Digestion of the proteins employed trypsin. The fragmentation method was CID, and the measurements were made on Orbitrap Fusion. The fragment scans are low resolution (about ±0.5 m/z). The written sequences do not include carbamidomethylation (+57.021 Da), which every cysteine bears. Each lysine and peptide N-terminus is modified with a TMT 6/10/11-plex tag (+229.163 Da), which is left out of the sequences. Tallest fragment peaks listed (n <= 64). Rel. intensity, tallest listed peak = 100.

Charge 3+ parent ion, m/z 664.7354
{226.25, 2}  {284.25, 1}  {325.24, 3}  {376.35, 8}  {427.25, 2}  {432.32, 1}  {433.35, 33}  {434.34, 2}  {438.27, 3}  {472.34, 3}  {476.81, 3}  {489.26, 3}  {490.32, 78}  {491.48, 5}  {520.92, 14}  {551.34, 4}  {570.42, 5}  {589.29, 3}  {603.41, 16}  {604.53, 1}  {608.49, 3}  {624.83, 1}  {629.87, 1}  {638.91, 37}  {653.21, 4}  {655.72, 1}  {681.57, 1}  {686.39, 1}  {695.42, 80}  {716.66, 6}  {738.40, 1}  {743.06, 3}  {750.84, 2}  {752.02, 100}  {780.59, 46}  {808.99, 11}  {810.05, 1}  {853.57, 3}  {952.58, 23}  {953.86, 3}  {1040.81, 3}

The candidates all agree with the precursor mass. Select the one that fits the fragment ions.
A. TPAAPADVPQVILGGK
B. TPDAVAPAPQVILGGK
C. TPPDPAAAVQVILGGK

A, which is TPAAPADVPQVILGGK. Matched b and y ions: 12 for A, 10 for B and 6 for C.

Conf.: near certain, 99%
Fragment ions: 376.35: y1, 433.35: y2, 434.34: y2 iso1, 476.81: b8^2+, 490.32: y3, 491.48: y3 iso1, 520.92: y8^2+, 589.29: b10^2+, 603.41: y4, 604.53: y4 iso1, 638.91: b11^2+, 695.42: b12^2+, 716.66: y5, 743.06: b13-H2O^2+, 752.02: b13^2+, 780.59: b14^2+, 808.99: b15^2+, 853.57: b7, 952.58: b8, 1040.81: y8